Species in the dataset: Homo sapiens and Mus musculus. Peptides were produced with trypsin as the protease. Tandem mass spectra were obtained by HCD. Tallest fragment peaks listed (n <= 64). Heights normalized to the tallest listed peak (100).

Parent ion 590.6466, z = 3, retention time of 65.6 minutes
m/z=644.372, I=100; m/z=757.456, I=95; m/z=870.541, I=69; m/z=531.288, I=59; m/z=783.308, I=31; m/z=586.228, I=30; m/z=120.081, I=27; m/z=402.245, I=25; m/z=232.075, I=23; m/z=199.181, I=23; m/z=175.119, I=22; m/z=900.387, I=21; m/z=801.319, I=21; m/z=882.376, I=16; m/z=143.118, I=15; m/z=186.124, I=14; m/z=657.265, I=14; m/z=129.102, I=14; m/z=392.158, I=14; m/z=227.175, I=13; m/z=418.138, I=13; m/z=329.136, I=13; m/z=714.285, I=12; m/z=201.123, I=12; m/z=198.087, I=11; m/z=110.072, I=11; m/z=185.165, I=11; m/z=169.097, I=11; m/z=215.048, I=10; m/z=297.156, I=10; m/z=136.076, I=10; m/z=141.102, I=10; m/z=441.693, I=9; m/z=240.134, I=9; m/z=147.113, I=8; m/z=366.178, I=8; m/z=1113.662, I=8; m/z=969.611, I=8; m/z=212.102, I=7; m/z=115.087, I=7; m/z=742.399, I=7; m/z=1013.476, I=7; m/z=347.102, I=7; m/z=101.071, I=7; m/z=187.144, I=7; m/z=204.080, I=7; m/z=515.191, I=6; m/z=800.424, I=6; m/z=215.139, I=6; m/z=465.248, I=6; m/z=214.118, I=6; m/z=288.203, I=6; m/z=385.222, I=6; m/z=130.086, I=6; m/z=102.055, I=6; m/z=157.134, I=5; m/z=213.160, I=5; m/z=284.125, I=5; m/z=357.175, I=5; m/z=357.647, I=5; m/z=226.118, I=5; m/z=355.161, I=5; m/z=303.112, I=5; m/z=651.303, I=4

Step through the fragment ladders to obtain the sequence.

A neutral mass of 1768.918 Da follows from the precursor at m/z 590.6466 with charge 3+.

Beginning at water plus a proton (19.018), read the y ions from the C-terminus:
y1 175.119: +156.101 = R
y2 288.203: +113.084 = L/I
y3 402.245: +114.042 = N
y4 531.288: +129.043 = E
y5 644.372: +113.084 = L/I
y6 757.456: +113.084 = L/I
y7 870.541: +113.085 = L/I
y8 969.611: +99.070 = V
y10 1113.662: +144.051 = a gap, perhaps G + S
Final y -> MH+: 656.26 = an open gap

Start at 1.007 (a proton) and follow the b series from the N-terminus:
b2 232.075: +231.068 = a gap, perhaps A + C(+57.02)
b3 303.112: +71.037 = A
b4 418.138: +115.026 = tentatively D
b5 515.191: +97.053 = P
b6 586.228: +71.037 = A
b7 657.265: +71.037 = A
b8 714.285: +57.020 = G
b9 801.319: +87.034 = S
b10 900.387: +99.068 = V
b11 1013.476: +113.089 = L/I

What the steps support is <gap 231.068>A<gap 115.026>PAAGSVLLLENLR; they leave the rest open. Leu and Ile weigh the same, so both are written L.

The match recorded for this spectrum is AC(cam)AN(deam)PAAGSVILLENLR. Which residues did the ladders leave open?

231.068 Da is AC(cam), whose residues add up to 231.068.
115.026 Da is N(deam), whose residues add up to 115.027.
The whole peptide comes to 1768.914 Da, against 1768.918 measured.

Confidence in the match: very strong
What each peak is: imm E (102.06), internal PA-CO (141.10), internal PA (169.10), y(1) (175.12), internal VI-CO (185.17), internal IL-CO (199.18), a(2) (204.08), internal VI (213.16), internal IL (227.18), b(2) (232.08), internal PAA (240.13), internal AN(deam)P (284.13), y(2) (288.20), internal PAAG (297.16), b(3) (303.11), internal C(cam)AN(deam) (347.10), internal AN(deam)PA (355.16), internal LEN (357.18), y(3)-NH3 (385.22), y(3) (402.25), b(4) (418.14), b(5) (515.19), y(4) (531.29), b(6) (586.23), y(5) (644.37), b(7) (657.27), b(8) (714.29), y(6) (757.46), b(9)-H2O (783.31), b(9) (801.32), y(7) (870.54), b(10)-H2O (882.38), b(10) (900.39), y(8) (969.61), b(11) (1013.48), y(10) (1113.66)